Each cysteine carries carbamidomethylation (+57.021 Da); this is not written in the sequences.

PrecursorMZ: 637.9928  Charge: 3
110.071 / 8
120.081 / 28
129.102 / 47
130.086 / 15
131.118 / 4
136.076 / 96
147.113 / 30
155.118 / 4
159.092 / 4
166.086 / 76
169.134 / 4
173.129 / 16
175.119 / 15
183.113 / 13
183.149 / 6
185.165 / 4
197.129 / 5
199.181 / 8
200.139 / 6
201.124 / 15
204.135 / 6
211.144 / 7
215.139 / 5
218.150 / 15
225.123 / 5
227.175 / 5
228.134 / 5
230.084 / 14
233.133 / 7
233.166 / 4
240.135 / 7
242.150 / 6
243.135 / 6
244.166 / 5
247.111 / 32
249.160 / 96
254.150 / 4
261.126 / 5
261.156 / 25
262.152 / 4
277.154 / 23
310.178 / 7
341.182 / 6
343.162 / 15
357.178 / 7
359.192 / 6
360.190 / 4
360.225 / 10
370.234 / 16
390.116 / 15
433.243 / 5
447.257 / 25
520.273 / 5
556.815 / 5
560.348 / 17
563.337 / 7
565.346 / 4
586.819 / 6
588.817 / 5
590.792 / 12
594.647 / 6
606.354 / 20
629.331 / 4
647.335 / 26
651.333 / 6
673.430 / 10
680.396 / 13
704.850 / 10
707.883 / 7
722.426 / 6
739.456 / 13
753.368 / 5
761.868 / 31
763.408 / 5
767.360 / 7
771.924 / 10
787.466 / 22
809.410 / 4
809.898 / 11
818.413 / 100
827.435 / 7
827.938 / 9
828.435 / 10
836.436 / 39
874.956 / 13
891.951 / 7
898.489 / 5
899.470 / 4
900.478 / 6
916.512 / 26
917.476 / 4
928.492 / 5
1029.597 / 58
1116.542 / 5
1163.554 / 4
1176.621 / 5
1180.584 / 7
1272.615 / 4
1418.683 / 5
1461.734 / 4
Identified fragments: immonium F = 120.081, y1-H2O+ = 129.102, y1-NH3+ = 130.086, immonium Y = 136.076, y1+ = 147.113, y2-H2O+ = 200.139, y2-NH3+ = 201.124, y2+ = 218.150, a2+ = 249.160, b2+ = 277.154, LND internal = 343.162, y4+ = 433.243, y5+ = 520.273, y10++ = 590.792, y11++ = 647.335, y12++ = 704.850, y13++ = 761.868, y14-H2O++ = 809.410, y14-NH3++ = 809.898, y14++ = 818.413, y15++ = 874.956, y10-NH3+ = 1163.554, y10+ = 1180.584, b12-H2O+ = 1461.734
Candidate peptides:
* YILNDLPREFMSSQAK, probability 99%
Monoisotopic mass: 1910.9560 Da; Residues the ladder does not order: P7-M11, S13-Q14

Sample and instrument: Conditions of this sample: run type: standard. The fragmentation method was HCD. Sample: chemically synthesised peptides.